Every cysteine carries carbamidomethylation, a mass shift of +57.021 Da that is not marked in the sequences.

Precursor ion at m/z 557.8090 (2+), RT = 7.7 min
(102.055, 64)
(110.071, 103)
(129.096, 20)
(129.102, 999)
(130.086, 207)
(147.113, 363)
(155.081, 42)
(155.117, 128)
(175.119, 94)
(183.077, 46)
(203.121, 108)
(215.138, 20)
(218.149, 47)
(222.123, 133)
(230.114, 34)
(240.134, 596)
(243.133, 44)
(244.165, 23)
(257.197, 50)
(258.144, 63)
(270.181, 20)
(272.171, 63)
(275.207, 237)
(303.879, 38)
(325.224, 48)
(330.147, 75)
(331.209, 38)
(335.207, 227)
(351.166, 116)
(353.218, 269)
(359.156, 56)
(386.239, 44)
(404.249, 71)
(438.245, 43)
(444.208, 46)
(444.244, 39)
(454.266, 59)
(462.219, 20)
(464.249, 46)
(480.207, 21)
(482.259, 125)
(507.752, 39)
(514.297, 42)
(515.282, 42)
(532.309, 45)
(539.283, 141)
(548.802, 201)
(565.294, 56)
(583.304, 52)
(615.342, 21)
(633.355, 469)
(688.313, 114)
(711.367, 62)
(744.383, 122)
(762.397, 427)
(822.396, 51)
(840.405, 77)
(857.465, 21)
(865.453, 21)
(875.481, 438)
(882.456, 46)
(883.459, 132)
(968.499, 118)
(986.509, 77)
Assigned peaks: y1 +K at 147.11, y2 +K at 275.21, y3 +E at 404.25, y4 +Q at 532.31, y5 +T at 633.36, y6 +E at 762.40, y7 +L at 875.48, y7(2+) at 438.25, b2 +(pyro)-QK at 240.13, b3 +L at 353.22, b4 +E at 482.26, b5 +T at 583.30, b6 +Q at 711.37, b7 +E at 840.41, b8 +K at 968.50, y1-18 at 129.10, y1-17 at 130.09, y2-18 at 257.20, y3-18 at 386.24, y4-18 at 514.30, y4-17 at 515.28, y4-17(2+) at 258.14, y5-18 at 615.34, y6-18 at 744.38, y7-18 at 857.47, b2-18 at 222.12, b3-18 at 335.21, b4-18 at 464.25, b5-18 at 565.29, b7-18 at 822.40, a3 at 325.22, a4 at 454.27, precursor-18(2+) at 548.80, int LE-28 at 215.14, int TQ at 230.11, int LE at 243.13, int ETQ at 359.16, Imm-E at 102.06
Ranking: {"(pyro)-QKLETQEKK": "confident"}
Precursor mass error: +0.4 ppm
Intensity explained: 78%
Backbone bonds with an ion: 7 of 8
Protein: Charged multivesicular body protein 2a (CHMP2A, O43633)
Location: 34-42
Organism: Homo sapiens

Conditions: This one is from Homo sapiens. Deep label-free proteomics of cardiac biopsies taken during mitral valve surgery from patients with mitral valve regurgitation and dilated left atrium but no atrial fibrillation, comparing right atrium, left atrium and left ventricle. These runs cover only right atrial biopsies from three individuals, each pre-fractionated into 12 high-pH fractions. Sample details: material: right atrium biopsy; clinical group: mitral valve regurgitation; fraction: 2. The digesting enzyme was trypsin. The peptide ions were fragmented by HCD; the mass spectrometer was Q Exactive.